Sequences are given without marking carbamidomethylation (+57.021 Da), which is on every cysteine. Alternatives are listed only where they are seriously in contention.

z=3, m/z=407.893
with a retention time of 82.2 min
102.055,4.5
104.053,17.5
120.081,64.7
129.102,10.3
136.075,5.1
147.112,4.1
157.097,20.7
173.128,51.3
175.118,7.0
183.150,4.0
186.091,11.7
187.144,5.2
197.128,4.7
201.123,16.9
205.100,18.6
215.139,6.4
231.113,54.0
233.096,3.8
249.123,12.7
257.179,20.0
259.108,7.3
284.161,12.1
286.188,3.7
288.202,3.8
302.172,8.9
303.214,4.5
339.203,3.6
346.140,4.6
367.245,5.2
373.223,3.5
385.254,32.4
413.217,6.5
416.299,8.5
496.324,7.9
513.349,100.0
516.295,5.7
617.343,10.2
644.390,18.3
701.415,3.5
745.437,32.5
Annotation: 513.349 = y4, 120.081 = immonium F, 173.128 = int SL-CO, 745.437 = y6, 257.179 = y4^2+, 205.100 = int TM-CO, 644.390 = y5, 104.053 = immonium M, 201.123 = int SL, 249.123 = a2, 284.161 = int SLT-H2O, 129.102 = y1-H2O, 302.172 = int SLT, 416.299 = y3, 496.324 = y4-NH3, 259.108 = b2-H2O, 215.139 = int LT, 367.245 = int PIR, 187.144 = int LT-CO, 197.128 = int LT-H2O, 346.140 = b3-H2O, 303.214 = y2, 102.055 = a1, 147.112 = y1, 233.096 = int TM, 286.188 = y2-NH3, 373.223 = y6^2+
Likeliest peptide: EFSLTMPIRK (very strong)
Mods: none | Molecular formula: C55H92N14O15S | Monoisotopic mass: 1220.6587 Da | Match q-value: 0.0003 | Measured neutral mass: 1220.657 Da

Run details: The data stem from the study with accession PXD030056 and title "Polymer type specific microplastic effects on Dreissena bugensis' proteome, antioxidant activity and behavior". Sample species: Dreissena rostriformis bugensis. Experimental condition: material: digestive gland. Digested with trypsin. Spectrometer: Q Exactive HF-X.